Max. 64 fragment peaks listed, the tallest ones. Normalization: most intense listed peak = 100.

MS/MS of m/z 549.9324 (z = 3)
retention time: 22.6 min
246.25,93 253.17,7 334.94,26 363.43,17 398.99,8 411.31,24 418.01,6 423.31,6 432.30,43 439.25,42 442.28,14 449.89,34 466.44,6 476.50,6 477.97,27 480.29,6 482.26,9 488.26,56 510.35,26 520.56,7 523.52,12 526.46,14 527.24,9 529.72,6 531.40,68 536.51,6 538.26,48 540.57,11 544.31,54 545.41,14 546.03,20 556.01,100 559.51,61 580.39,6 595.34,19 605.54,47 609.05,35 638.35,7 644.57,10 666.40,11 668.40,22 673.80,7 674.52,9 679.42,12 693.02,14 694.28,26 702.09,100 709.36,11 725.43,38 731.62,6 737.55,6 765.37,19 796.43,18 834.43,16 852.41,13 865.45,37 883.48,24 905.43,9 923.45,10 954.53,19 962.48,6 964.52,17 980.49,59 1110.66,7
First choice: ADDHVGVASAGHVADAR [99%]
Modifications: none
Chemical formula: C67H106N24O25
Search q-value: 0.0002
Order not shown by the fragments: none
Labelled peaks:
246.25,93(y2) 253.17,7(unknown) 334.94,26(y6 2+) 363.43,17(y7 2+) 398.99,8(y8 2+) 411.31,24(unknown) 418.01,6(unknown) 423.31,6(unknown) 432.30,43(y4) 439.25,42(b4) 442.28,14(y9 2+) 449.89,34(y14 3+) 466.44,6(unknown) 476.50,6(unknown) 477.97,27(y10 2+) 480.29,6(unknown) 482.26,9(unknown) 488.26,56(y15 3+) 510.35,26(unknown) 520.56,7(unknown) 523.52,12(unknown) 526.46,14(y16 3+) 527.24,9(unknown) 529.72,6(unknown) 531.40,68(y5) 536.51,6(unknown) 538.26,48(b5) 540.57,11(unknown) 544.31,54(prec-H2O 3+) 545.41,14(unknown) 546.03,20(unknown) 556.01,100(y12 2+) 559.51,61(b12 2+) 580.39,6(unknown) 595.34,19(b6) 605.54,47(y13 2+) 609.05,35(b13 2+) 638.35,7(unknown) 644.57,10(b14 2+) 666.40,11(a7) 668.40,22(y6) 673.80,7(y14 2+) 674.52,9(unknown) 679.42,12(unknown) 693.02,14(b15-H2O 2+) 694.28,26(b7) 702.09,100(b15 2+) 709.36,11(unknown) 725.43,38(y7) 731.62,6(y15 2+) 737.55,6(b16 2+) 765.37,19(b8) 796.43,18(y8) 834.43,16(b9-H2O) 852.41,13(b9) 865.45,37(unknown) 883.48,24(y9) 905.43,9(b10-H2O) 923.45,10(b10) 954.53,19(y10) 962.48,6(b11-H2O) 964.52,17(unknown) 980.49,59(b11) 1110.66,7(y12)

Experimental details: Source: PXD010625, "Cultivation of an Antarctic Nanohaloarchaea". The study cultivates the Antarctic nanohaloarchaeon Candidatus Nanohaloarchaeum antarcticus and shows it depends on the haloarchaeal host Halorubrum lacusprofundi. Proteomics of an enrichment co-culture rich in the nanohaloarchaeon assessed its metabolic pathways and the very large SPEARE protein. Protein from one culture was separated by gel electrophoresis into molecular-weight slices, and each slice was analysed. Sample conditions: run type: fraction series; organism: Candidatus Nanohaloarchaeum antarcticus with Halorubrum lacusprofundi (enrichment co-culture); material: cells (whole cell protein extract); extract: SDS-PAGE gel slice, in-gel trypsin digest; fraction: gel slice below 52 kDa. The protease here was trypsin. Data acquired on Orbitrap Fusion Lumos. MS2 resolution: low (0.5 m/z tolerance).